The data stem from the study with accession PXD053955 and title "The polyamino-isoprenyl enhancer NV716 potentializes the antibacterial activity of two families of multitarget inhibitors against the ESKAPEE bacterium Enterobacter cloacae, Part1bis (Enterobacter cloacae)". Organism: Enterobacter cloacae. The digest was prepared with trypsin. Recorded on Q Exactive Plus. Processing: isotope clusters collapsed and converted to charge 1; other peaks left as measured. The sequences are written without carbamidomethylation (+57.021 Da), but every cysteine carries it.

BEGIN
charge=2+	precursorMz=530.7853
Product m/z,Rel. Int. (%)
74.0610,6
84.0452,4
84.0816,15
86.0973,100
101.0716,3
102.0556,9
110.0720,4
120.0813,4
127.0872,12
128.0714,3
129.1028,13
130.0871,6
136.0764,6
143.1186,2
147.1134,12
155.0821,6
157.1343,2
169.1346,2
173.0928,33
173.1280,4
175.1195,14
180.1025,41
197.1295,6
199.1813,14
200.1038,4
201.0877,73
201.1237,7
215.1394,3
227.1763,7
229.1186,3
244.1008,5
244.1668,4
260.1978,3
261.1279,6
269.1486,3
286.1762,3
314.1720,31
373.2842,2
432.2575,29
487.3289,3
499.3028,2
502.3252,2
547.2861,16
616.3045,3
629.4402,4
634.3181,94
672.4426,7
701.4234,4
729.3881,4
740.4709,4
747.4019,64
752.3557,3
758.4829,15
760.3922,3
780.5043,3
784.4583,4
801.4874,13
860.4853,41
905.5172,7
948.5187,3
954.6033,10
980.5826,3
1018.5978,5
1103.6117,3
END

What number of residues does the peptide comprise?
A total of 10 residues.

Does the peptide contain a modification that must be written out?
Nope.

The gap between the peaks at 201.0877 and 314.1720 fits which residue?
A difference of 113.0843 is observed; it matches leucine or isoleucine (L/I), residue mass 113.0841.

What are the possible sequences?
AELLSDSAVR (confidence 99%)

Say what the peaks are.
y1 = 175.1195, y4 = 432.2575, y5 = 547.2861, y6 = 634.3181, y7 = 747.4019, y8 = 860.4853, b2 = 201.0877, b3 = 314.1720, y6-H2O = 616.3045, y7-H2O = 729.3881, a2 = 173.0928, a3 = 286.1762, LS-CO internal = 173.1280, LL-CO internal = 199.1813, LS internal = 201.1237, LL internal = 227.1763, imm(E-H2O) = 84.0452, imm(L/I) = 86.0973, imm(E) = 102.0556

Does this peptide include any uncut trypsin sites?
No.

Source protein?
Helix-turn-helix transcriptional regulator (HWQ14_21790, A0A7H8UJQ7), residues 13 to 22.

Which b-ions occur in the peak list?
b2 and b3.